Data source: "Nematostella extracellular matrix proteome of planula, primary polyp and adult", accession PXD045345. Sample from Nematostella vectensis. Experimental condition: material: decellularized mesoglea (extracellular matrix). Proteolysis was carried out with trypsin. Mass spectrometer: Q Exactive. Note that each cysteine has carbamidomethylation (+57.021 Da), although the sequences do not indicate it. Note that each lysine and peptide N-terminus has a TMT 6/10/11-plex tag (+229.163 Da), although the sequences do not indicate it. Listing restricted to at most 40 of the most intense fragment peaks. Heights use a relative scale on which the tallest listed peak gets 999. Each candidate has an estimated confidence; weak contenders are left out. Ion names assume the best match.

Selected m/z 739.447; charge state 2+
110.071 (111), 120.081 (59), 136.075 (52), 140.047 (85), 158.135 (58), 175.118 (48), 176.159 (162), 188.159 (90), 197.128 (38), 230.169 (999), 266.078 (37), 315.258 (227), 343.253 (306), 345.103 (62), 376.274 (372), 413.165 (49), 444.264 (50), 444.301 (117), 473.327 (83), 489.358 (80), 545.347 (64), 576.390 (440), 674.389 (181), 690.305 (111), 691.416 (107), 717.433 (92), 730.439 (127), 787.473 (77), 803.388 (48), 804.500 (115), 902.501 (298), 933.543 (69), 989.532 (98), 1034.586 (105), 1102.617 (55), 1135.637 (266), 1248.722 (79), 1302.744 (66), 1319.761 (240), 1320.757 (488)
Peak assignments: 376.27: y1; 489.36: y2; 576.39: y3; 691.42: y4; 804.50: y5; 933.54: y6; 1034.59: y7; 1135.64: y8; 343.25: b1; 444.30: b2; 545.35: b3; 674.39: b4; 787.47: b5; 902.50: b6; 989.53: b7; 1102.62: b8; 315.26: a1; 730.44: precursor-H2O²⁺; 230.17: intact tag
Top hit: ITTELDSLK (99%)
Formula: C60[13C]8H118N12[15N]2O21
Matched intensity: 66%
Backbone bonds with an ion: 8 of 8
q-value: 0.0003
Protein's organism: Nematostella vectensis
Precursor neutral mass: 1476.879 Da